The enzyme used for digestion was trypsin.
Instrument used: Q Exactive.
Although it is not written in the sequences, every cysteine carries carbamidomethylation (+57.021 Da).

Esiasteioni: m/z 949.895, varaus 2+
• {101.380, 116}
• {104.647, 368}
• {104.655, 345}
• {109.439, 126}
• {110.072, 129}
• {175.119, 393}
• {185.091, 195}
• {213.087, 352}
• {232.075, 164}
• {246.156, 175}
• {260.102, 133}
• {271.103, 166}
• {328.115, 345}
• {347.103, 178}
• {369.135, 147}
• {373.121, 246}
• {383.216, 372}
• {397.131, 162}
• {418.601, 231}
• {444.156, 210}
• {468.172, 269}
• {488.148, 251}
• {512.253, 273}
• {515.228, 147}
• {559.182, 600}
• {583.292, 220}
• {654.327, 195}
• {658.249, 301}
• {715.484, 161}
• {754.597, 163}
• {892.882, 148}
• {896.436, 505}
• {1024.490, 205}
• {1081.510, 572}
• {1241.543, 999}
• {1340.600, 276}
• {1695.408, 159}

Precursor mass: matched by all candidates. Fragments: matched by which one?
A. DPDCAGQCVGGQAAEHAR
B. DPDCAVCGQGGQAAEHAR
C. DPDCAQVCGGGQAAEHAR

B, peptide DPDCAVCGQGGQAAEHAR. b and y ions that find a matching peak: 12 for A, 16 for B and 12 for C.

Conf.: near certain, 99%
Peak identities: imm H at 110.072, y1 at 175.119, a2 at 185.091, b2 at 213.087, int(CA) at 232.075, y2 at 246.156, b3 at 328.115, int(DCA) at 347.103, y3 at 383.216, int(PDCA) at 444.156, b4 at 488.148, y4 at 512.253, b5 at 559.182, y5 at 583.292, y6 at 654.327, b6 at 658.249, y9 at 896.436, y10 at 1024.490, y11 at 1081.510, y12 at 1241.543, y13 at 1340.600